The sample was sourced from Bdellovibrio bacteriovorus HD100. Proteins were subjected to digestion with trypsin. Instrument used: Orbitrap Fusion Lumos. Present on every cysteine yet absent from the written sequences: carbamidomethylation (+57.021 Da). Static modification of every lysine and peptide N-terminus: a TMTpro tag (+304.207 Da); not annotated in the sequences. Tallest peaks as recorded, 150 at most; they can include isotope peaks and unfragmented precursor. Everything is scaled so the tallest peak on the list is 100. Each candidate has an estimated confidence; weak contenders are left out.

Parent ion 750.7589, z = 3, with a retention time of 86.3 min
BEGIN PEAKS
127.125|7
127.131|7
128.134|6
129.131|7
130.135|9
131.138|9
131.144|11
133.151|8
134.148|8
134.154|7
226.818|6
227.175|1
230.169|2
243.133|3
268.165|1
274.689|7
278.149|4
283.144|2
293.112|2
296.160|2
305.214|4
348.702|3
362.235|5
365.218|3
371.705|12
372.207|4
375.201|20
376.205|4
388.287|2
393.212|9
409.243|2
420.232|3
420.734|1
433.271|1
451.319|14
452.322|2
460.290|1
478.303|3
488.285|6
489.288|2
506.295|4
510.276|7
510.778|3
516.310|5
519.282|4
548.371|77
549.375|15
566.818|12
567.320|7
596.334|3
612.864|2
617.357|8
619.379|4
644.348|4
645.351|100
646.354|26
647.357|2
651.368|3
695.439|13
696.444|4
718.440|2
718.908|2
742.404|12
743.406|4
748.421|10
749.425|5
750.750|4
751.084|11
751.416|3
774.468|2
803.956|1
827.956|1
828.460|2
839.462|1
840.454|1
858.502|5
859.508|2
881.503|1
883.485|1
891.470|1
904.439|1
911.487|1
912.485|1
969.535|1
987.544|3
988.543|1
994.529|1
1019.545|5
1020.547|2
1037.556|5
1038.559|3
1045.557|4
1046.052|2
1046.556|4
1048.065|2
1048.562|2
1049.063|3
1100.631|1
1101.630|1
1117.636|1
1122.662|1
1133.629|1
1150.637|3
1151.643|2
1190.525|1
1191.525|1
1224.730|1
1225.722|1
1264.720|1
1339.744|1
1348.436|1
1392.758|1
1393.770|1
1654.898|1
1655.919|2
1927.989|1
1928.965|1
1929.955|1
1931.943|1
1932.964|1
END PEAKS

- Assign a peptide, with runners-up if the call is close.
  GPGEPPPTLLEYFPK (prob. 0.99)

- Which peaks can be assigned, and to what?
  y1	451.319
y2	548.371
y2^2	274.689
y3	695.439
y4	858.502
y5	987.544
y6	1100.631
b1	362.235
b3	516.310
b4	645.351
b5	742.404
b6	839.462
b8	1037.556
b9	1150.637
b11	1392.758
y5-18	969.535
b8-18	1019.545
a4	617.357
int LL	227.175
int LE	243.133
int PPT-18	278.149
int EY	293.112
int PPT	296.160
int PPPT	393.212
int PPTL	409.243
int PPPTL	506.295
int LLEY	519.282
int PPPTLL	619.379
int PPTLLE	651.368
whole tag	305.214
reporter	127.125
reporter	127.131
reporter	128.134
reporter	129.131
reporter	130.135
reporter	131.138
reporter	131.144
reporter	133.151
reporter	134.148
reporter	134.154
y1 13C	452.322
y2 13C	549.375
b4 13C	646.354
b4 13C2	647.357
y3 13C	696.444
b5 13C	743.406
y4 13C	859.508
y5 13C	988.543
b8-18 13C	1020.547
b8 13C	1038.559
y6 13C	1101.630
b9 13C	1151.643
b11 13C	1393.770
Likely interfering peptide: GAYPFADFKEIIDR (3+), giving b2 433.271, b3 596.334, b5 840.454, b6 911.487, y7 1224.730, y8 1339.744, y11 1654.898